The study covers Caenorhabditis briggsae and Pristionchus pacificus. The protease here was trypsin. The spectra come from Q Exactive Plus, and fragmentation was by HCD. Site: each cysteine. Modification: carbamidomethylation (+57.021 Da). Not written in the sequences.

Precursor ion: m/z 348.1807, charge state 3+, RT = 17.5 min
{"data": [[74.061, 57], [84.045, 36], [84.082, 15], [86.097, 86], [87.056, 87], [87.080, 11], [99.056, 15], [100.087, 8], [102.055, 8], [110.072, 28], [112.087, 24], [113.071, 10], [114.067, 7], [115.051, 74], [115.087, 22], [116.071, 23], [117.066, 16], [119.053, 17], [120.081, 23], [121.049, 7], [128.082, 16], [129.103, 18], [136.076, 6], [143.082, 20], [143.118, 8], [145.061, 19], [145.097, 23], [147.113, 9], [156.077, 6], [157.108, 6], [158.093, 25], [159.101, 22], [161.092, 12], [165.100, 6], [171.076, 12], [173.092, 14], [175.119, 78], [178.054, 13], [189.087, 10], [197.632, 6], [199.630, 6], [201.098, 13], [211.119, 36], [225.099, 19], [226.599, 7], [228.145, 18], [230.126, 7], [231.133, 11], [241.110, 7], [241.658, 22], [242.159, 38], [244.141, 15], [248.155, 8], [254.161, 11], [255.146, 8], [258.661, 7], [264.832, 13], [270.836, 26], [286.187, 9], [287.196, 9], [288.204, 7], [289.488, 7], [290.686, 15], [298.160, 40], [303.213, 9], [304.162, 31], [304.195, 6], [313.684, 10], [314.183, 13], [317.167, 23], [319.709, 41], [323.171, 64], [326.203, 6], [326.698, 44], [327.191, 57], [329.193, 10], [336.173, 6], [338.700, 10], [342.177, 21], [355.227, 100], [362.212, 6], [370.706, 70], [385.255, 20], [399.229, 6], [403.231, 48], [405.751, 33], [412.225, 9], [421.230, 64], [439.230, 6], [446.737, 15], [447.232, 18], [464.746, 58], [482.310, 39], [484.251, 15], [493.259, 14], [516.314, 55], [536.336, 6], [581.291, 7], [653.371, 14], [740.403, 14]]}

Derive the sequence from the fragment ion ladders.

Precursor at m/z 348.1807 and 3+, hence neutral mass 1041.520 Da.

The y ladder begins at 19.018 (water plus a proton) and is read from the C-terminus:
y1 175.119: +156.101 = R
y2 304.162: +129.043 = E
y3 403.231: +99.069 = V
y4 516.314: +113.083 = L/I
y5 653.371: +137.057 = H
y6 740.403: +87.032 = S
What is left from the last y ion to MH+: 302.12 = a gap, left open

Putting the steps together: [gap 302.12]SHLVER. This is not a full sequence. Read L as L or I.

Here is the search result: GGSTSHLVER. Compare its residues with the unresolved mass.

302.12 Da is GGST, whose residues add up to 302.123.
Calculated mass 1041.520 Da; observed 1041.520 Da.

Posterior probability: 99%
Peak labels: a2 at 87.06, imm(L/I) at 86.10, y1 at 175.12, b2 at 115.05, y6(2+) at 370.71, y7(2+) at 421.23, y8(2+) at 464.75, y5(2+) at 327.19, imm(T) at 74.06, y4 at 516.31, y3 at 403.23, imm(E-H2O) at 84.05, y2 at 304.16, imm(H) at 110.07, y1-NH3 at 158.09, imm(R-NH3) at 112.09, precursor-H2O(3+) at 342.18, y9-H2O(2+) at 484.25, y6 at 740.40, y9(2+) at 493.26, y5 at 653.37, y7-H2O(2+) at 412.23, imm(E) at 102.06, y4(2+) at 258.66, y1-H2O at 157.11, int TSHL at 439.23